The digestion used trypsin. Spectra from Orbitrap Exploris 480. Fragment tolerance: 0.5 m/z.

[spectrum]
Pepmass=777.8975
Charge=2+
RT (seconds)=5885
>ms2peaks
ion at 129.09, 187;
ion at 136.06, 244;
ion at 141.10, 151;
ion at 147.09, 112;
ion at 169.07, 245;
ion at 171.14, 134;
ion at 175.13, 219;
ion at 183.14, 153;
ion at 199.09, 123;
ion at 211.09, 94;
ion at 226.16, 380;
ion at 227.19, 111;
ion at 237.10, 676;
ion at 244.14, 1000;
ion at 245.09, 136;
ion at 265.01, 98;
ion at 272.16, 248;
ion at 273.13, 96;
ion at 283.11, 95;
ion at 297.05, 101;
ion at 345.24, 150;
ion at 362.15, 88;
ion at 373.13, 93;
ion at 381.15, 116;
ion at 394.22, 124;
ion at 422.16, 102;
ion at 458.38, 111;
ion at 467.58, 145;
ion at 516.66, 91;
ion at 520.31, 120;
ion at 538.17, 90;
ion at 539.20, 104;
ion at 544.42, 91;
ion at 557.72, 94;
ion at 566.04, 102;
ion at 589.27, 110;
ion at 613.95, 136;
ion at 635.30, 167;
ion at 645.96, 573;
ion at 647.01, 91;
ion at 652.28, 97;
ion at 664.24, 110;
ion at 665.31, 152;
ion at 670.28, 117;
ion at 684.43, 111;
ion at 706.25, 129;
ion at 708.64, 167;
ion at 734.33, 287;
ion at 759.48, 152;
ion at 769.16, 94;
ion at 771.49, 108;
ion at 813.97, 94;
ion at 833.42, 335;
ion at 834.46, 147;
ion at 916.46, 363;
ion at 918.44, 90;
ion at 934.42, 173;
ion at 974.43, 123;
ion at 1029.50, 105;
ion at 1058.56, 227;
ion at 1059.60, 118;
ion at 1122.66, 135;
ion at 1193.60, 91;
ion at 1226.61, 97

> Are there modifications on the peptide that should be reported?
Yes, oxidation on M7.

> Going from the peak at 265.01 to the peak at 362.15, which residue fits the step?
The gap comes to 97.14. The residue that fits is proline (P), residue mass 97.05.

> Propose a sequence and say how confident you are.
TYPAGFM[+15.9949]DVVTIPK (high, 99%)

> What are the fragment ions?
| m/z | ion |
|---|---|
| 129.09 | y1-H2O |
| 136.06 | imm(Y) |
| 147.09 | y1 |
| 226.16 | y2-H2O |
| 237.10 | a2 |
| 244.14 | y2 |
| 265.01 | b2 |
| 362.15 | b3 |
| 458.38 | y4 |
| 645.96 | y12(2+) |
| 769.16 | parent-H2O(2+) |
| 771.49 | y7 |
| 918.44 | y8 |
| 1122.66 | y10 |
| 1193.60 | y11 |

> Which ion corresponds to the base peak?
What appears at m/z 244.14 is y2, namely the last 2 residues (PK), charge 1+.

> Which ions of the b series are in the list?
b2 and b3.